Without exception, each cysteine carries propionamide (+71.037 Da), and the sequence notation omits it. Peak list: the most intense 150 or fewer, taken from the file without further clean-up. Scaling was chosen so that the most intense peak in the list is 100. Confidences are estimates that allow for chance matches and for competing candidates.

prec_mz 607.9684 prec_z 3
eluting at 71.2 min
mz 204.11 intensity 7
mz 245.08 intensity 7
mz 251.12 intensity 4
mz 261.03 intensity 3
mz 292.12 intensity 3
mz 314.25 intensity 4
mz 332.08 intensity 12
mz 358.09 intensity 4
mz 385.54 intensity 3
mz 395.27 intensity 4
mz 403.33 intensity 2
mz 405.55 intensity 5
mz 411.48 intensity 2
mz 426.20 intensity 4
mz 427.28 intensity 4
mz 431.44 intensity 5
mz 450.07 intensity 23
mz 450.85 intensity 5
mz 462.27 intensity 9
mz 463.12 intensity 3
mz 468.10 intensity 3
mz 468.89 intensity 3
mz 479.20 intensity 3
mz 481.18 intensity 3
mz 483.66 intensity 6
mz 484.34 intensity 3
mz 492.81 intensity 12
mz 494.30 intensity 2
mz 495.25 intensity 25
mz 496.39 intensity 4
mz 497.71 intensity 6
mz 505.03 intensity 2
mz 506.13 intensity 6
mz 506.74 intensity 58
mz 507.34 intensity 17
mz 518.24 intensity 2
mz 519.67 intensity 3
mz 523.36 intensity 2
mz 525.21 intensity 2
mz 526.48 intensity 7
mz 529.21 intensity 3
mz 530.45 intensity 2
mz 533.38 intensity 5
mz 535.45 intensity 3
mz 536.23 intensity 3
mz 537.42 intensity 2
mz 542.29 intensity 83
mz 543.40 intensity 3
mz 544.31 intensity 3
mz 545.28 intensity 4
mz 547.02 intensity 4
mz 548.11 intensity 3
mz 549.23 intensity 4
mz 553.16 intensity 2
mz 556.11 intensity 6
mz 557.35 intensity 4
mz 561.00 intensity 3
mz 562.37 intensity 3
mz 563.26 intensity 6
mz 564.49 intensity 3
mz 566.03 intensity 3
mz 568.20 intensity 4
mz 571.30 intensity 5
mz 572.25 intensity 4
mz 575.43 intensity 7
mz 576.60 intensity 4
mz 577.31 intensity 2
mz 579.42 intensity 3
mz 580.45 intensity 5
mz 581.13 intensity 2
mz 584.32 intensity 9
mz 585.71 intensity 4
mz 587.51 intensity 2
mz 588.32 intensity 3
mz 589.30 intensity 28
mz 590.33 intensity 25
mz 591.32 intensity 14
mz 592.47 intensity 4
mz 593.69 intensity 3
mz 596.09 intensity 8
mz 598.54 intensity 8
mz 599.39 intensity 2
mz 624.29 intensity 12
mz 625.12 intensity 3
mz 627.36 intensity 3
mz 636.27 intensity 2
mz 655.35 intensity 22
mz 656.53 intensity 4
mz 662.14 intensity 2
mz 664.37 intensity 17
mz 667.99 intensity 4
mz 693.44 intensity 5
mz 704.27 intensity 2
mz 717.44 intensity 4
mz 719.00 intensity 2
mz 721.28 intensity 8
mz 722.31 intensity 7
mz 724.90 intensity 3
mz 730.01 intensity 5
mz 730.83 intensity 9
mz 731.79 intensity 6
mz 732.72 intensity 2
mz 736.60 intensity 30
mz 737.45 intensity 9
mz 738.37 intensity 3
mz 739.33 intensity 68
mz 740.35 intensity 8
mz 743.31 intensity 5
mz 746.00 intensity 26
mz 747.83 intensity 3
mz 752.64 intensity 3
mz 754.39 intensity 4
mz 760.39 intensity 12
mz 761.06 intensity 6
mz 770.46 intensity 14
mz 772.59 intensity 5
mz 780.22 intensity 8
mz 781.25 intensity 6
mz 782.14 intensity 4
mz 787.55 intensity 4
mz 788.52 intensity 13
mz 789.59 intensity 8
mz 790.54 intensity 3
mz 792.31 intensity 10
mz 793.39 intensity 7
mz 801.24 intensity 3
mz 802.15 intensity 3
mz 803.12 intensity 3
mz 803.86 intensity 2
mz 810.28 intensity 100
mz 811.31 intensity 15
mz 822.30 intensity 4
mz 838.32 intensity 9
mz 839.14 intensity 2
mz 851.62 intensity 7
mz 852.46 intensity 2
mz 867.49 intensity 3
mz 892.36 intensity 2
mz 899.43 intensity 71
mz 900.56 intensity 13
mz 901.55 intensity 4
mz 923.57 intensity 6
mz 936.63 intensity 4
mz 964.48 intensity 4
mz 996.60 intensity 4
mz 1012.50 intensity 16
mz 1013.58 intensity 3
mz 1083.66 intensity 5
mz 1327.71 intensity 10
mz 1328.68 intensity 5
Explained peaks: y(4) (624.29), y(5) +D (739.33), y(6) +A (810.28), y(7)^2 +L (462.27), b(6) (770.46), b(7) +E (899.43), b(8) +L (1012.50), b(8)^2 (506.74), b(9)^2 +A (542.29), b(12)^2 +DCF (760.39), y(5)-18 (721.28), y(6)-18 (792.31), b(7)^2 or y(3) (450.07), y(4)+i (625.12), y(5)+i (740.35), y(6)+i (811.31), b(7)+i (900.56), b(8)+i (1013.58)
Top hit: KLERNEELADCFQR (70%)

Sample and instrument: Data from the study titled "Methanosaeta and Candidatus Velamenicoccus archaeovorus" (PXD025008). Sample details: run type: fraction series; organism: Methanosaeta and Candidatus Velamenicoccus archaeovorus (enrichment culture); material: cells; medium: methanogenic medium with limonene as carbon source; fraction: gel slice 02. The sample was digested using trypsin. Instrument: LTQ Orbitrap Velos; fragmentation: CID. The fragment scans are low resolution (about ±0.5 m/z).